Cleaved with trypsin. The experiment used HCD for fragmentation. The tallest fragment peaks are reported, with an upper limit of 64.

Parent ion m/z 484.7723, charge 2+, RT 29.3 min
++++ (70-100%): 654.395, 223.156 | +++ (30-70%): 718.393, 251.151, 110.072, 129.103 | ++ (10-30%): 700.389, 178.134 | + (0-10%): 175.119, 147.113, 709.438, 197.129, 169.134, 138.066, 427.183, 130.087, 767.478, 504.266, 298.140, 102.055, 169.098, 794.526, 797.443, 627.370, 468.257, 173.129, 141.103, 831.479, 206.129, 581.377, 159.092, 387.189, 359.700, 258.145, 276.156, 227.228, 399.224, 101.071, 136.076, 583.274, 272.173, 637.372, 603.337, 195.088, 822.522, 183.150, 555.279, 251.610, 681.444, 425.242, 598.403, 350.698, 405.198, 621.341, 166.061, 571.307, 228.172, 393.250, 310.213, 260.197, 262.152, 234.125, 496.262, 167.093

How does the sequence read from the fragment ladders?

From precursor m/z 484.7723 and charge 2+, the neutral mass comes to 967.530 Da.

y ladder, starting at 19.018 for water plus a proton, read from the C-terminus:
y1 175.119: +156.101 = R
y2 262.152: +87.033 = S
y(n) 621.341: +359.189 = a gap, left open
y(n) 718.393: +97.052 = P
y(n) 831.479: +113.086 = L/I
Between the last y ion and the whole peptide (MH+): 137.06 = H

What the steps support is HLP[gap 359.189]SR; they leave the rest open. L stands for leucine or isoleucine, which have the same mass.

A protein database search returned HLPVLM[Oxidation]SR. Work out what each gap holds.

359.189 Da is VLM[Oxidation], whose residues add up to 359.188.
Total: 967.527 Da calculated, 967.530 Da from the precursor.

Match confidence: probable
Matched peaks:
* 110.072 = immonium H
* 169.134 = internal PV-28
* 175.119 = y_1
* 197.129 = internal PV
* 223.156 = a_2
* 251.151 = b_2
* 262.152 = y_2
* 310.213 = internal LPV
* 350.698 = y_6-18^2
* 359.700 = y_6^2
* 504.266 = y_4-18
* 621.341 = y_5
* 654.395 = y_6-64
* 700.389 = y_6-18
* 718.393 = y_6
* 767.478 = y_7-64
* 831.479 = y_7